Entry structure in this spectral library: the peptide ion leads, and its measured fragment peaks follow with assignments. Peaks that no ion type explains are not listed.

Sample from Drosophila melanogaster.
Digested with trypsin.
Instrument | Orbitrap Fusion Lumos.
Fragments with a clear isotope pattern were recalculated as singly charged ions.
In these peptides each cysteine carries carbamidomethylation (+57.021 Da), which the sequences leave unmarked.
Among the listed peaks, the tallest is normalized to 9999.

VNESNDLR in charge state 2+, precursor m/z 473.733
102.055 / 159 (imm. E)
158.092 / 271 (y1-NH3)
175.119 / 1805 (y1)
186.123 / 770 (a2)
197.092 / 2031 (b2-NH3)
214.118 / 3313 (b2)
216.098 / 548 (internal-NE-CO)
226.083 / 476 (internal-NE-H2O)
244.093 / 1166 (internal-NE)
271.177 / 244 (y2-NH3)
288.203 / 9145 (y2)
317.108 / 216 (internal-SND)
326.134 / 478 (b3-NH3)
343.162 / 469 (b3)
403.231 / 920 (y3)
415.688 / 166 (y7-NH3 2+)
500.248 / 433 (y4-NH3)
517.274 / 2817 (y4)
586.300 / 249 (y5-H2O)
587.282 / 282 (y5-NH3)
604.306 / 7333 (y5)
715.335 / 1716 (y6-H2O)
733.348 / 9999 (y6)
829.375 / 379 (y7-H2O)
830.364 / 3571 (y7-NH3)
847.390 / 8647 (y7)
Posterior probability: 0.99

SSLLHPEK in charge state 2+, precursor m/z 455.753
102.054 / 716 (imm. E)
110.071 / 3137 (imm. H)
129.102 / 4182 (y1-H2O)
130.086 / 1826 (y1-NH3)
147.077 / 3098 (a2)
147.113 / 2688 (y1)
175.071 / 2600 (b2)
227.103 / 1677 (internal-PE)
235.120 / 1703 (internal-HP)
251.151 / 1627 (internal-LH)
270.144 / 2859 (b3-H2O)
288.156 / 1461 (b3)
364.235 / 2612 (internal-LLH)
373.209 / 9999 (y3)
492.257 / 3198 (y4-H2O)
510.269 / 2610 (y4)
623.356 / 3628 (y5)
736.434 / 4523 (y6)
Posterior probability: 0.98

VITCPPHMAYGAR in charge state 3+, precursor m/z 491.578
133.043 / 146 (imm. C(cam))
175.119 / 227 (y1)
185.165 / 1910 (a2)
213.160 / 411 (b2)
215.139 / 101 (internal-IT)
234.091 / 228 (internal-TC-CO)
235.119 / 211 (internal-PH)
262.086 / 609 (internal-TC)
269.107 / 101 (internal-HM)
303.176 / 111 (y3)
466.241 / 214 (y4)
537.279 / 721 (y5)
668.319 / 1078 (y6)
805.378 / 2463 (y7)
902.430 / 3698 (y8)
982.460 / 190 (y9-NH3)
999.483 / 9999 (y9)
1142.493 / 270 (y10-NH3)
1159.513 / 760 (y10)
1260.562 / 332 (y11)
1373.644 / 110 (y12)
Posterior probability: 0.99

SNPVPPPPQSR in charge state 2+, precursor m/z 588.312
169.134 / 896 (internal-PV-CO)
197.129 / 299 (internal-PV)
202.082 / 1108 (b2)
271.140 / 249 (a3)
299.135 / 1064 (b3)
370.209 / 688 (a4)
381.177 / 180 (b4-NH3)
398.204 / 414 (b4)
584.316 / 611 (y5)
681.368 / 1055 (y6)
761.392 / 163 (y7-NH3)
778.420 / 9999 (y7)
974.543 / 153 (y9)
Posterior probability: 0.99

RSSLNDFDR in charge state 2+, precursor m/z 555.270
175.118 / 961 (y1)
273.119 / 125 (y2-NH3)
437.213 / 491 (y3)
656.294 / 132 (b6-NH3)
673.322 / 831 (b6)
820.394 / 133 (b7)
866.402 / 185 (y7)
935.414 / 803 (b8)
953.432 / 324 (y8)
1109.530 / 9999 (prec)
Posterior probability: 0.98